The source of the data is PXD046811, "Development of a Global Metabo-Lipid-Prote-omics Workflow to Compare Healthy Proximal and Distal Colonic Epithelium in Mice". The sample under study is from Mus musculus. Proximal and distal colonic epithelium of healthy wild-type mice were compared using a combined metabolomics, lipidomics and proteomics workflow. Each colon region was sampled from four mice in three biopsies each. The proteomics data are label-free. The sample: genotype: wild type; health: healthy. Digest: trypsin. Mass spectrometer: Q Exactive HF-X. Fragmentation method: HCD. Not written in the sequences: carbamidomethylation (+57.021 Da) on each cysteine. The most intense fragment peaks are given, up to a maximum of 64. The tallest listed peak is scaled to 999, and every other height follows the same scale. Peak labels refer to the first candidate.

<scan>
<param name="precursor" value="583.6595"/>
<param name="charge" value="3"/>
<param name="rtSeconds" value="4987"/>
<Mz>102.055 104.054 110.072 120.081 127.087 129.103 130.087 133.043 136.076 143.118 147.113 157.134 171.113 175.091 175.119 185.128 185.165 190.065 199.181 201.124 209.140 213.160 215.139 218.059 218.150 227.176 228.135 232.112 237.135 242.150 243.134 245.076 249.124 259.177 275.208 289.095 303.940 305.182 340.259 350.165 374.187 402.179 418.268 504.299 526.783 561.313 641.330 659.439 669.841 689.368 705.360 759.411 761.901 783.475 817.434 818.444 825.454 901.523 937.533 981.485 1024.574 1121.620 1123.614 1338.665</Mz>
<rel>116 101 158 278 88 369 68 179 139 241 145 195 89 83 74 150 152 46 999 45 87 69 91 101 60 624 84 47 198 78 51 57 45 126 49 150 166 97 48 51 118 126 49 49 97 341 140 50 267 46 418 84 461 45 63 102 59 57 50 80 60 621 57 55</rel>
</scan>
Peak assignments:
a2 199.181
b2 227.176
y10 1121.620
y14^2+ 761.901
y13^2+ 705.360
y1-H2O 129.103
y10^2+ 561.313
y12^2+ 669.841
int. LA-CO 157.134
imm. C(cam) 133.043
int. AGC 289.095
int. LA 185.128
y1 147.113
y11^2+ 641.330
imm. Y 136.076
int. LAGC 402.179
y15^2+ 818.444
int. GC 218.059
y3 305.182
int. LAG 242.150
y1-NH3 130.087
y2 218.150
y9 1024.574
y12 1338.665
y8 937.533
y6 659.439
y4 418.268
b3 340.259
int. GC-CO 190.065
y2-NH3 201.124
Sequence: ILLAGCPSYDKLLSAK, 99%
Modifications: only the fixed ones; Matched intensity: 66%; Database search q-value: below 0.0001; Protein: Bifunctional UDP-N-acetylglucosamine 2-epimerase/N-acetylmannosamine kinase (Gne, Q91WG8); Species: Mus musculus